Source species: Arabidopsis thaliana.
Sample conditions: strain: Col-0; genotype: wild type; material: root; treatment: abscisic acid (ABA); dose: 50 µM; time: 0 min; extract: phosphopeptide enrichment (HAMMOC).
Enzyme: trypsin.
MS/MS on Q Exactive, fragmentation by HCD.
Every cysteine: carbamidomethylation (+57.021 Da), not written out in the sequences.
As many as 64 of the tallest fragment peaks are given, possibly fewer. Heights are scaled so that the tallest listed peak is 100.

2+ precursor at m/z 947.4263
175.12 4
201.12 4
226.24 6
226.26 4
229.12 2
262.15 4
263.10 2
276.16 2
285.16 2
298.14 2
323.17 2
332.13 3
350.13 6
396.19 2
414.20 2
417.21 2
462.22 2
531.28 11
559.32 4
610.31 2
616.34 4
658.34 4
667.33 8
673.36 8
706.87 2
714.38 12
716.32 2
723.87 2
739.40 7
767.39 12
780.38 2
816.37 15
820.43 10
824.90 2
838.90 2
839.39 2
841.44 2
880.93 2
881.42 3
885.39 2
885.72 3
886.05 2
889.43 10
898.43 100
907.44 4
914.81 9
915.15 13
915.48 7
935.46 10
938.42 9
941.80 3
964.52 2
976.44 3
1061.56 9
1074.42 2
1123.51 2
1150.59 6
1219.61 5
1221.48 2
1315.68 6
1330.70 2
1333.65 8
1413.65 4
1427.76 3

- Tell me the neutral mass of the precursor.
  By the relation M = (m/z − 1.00728) × 2, M is 1892.838 Da.

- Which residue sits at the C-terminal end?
  It is arginine (R).

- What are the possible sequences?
  1. FDSINS(ph)SKDFGGPSLSR (prob. 0.98)

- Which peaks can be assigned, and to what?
  175.12 [y1], 201.12 [int SI], 262.15 [y2], 263.10 [b2], 332.13 [b3-H2O], 350.13 [b3], 559.32 [y5], 610.31 [y12-H3PO4^2+], 616.34 [y6], 667.33 [y13-H3PO4^2+], 673.36 [y7], 716.32 [y13^2+], 723.87 [y14-H3PO4^2+], 767.39 [y15-H3PO4^2+], 816.37 [y15^2+], 820.43 [y8], 824.90 [y16-H3PO4^2+], 898.43 [parent-H3PO4^2+], 935.46 [y9], 938.42 [parent-H2O^2+], 976.44 [b9-H3PO4], 1074.42 [b9], 1123.51 [b10-H3PO4], 1150.59 [y11], 1219.61 [y12-H3PO4], 1221.48 [b10], 1333.65 [y13-H3PO4]